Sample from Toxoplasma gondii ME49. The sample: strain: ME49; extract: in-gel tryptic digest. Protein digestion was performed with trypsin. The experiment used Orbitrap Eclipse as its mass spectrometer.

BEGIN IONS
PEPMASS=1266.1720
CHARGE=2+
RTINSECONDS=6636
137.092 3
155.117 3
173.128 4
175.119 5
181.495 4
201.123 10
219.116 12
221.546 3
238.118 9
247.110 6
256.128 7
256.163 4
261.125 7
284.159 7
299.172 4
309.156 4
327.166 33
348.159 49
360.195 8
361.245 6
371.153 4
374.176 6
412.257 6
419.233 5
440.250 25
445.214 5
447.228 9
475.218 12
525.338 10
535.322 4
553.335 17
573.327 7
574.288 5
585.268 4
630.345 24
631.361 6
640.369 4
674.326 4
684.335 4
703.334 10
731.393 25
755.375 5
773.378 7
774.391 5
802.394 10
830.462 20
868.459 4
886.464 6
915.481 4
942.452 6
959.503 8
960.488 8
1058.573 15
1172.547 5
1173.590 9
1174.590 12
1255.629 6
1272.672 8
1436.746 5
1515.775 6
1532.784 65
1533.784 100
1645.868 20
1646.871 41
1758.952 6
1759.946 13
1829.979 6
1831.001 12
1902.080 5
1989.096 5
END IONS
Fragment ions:
361.245 → y3 +TLK
573.327 → y5 +PD
630.345 → y6 +G
731.393 → y7 +T
830.462 → y8 +V
959.503 → y9 +E
1058.573 → y10 +V
1173.590 → y11 +D
1272.672 → y12 +V
1532.784 → y14 +PY
1645.868 → y15 +L
1758.952 → y16 +I
1829.979 → y17 +A
201.123 → b2 +SL
348.159 → b3 +M[+15.9949]
447.228 → b4 +V
773.378 → b8
886.464 → b9 +I
1255.629 → y12-17
284.159 → b3-64
684.335 → b7-18
755.375 → b8-18
868.459 → b9-18
173.128 → a2
419.233 → a4
219.116 → int M[+15.9949]V-28
238.118 → int PSA-18
247.110 → int M[+15.9949]V
256.128 → int PSA
256.163 → int AAI
261.125 → int LM[+15.9949]
327.166 → int PSAA
360.195 → int LM[+15.9949]V
371.153 → int TGPD
440.250 → int PSAAI
475.218 → int PYVD
553.335 → int PSAAIL
574.288 → int PYVDV
703.334 → int PYVDVE
1174.590 → y11 13C
1533.784 → y14 13C
Best match: SLM[+15.9949]VPSAAILPYVDVEVTGPDTLK
Conf.: firm, 99%
Theoretical neutral mass: 2530.3240 Da; Cleavages seen: 16 of 23; Protein: Formin FRM1 (FRM1, S8F5G6); Organism: Toxoplasma gondii; Stretches of unproven order: S1-L2, P5-A7, P11-Y12, P20-D21, T22-K24